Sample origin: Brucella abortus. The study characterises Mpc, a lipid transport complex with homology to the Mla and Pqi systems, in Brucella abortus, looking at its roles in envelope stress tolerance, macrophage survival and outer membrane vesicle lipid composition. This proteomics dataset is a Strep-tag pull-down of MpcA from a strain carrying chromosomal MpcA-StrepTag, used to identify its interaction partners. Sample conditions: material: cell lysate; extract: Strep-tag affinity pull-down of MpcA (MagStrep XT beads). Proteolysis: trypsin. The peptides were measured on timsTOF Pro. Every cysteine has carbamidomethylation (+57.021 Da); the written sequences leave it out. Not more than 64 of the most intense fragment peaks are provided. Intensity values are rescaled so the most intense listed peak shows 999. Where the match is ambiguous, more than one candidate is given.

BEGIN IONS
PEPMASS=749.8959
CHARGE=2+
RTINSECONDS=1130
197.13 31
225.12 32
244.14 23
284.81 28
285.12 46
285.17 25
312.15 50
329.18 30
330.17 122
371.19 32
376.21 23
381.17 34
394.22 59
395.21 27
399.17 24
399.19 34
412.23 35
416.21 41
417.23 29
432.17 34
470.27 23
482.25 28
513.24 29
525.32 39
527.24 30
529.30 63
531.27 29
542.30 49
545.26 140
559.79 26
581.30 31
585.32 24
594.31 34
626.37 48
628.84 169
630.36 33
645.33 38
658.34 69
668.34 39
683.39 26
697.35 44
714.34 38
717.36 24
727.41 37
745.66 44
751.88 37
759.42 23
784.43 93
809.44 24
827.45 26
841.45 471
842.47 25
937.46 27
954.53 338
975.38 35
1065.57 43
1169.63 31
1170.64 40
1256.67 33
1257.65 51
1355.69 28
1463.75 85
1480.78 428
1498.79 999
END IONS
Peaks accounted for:
412.23  y3
525.32  y4
626.37  y5
727.41  y6
784.43  y7
841.45  y8
954.53  y9
1169.63  y11
585.32  y11 2+
1256.67  y12
628.84  y12 2+
330.17  b3
545.26  b5
658.34  b6
394.22  y3-H2O
395.21  y3-NH3
1065.57  y10-NH3
225.12  b2-H2O
312.15  b3-H2O
399.19  b4-H2O
527.24  b5-H2O
697.35  b7-H2O
668.34  b13-NH3 2+
1498.79  precursor
329.18  internal-SQL
1170.64  y11 iso1
Possible peptides:
#1 EISSQLGGTTIQHK - 0.99
Chemical formula: C63H107N19O23 | Monoisotopic mass: 1497.7787 Da | Error: -1.0 ppm | Share of listed intensity explained: 65% | Backbone bonds with an ion: 9 of 13 | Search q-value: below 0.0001 | From protein: Glycosyl transferase, family 25 (BruAb1_0347, Q57F37) | Protein positions: 200-213 | Species: Brucella abortus | Observed mass: 1497.777 Da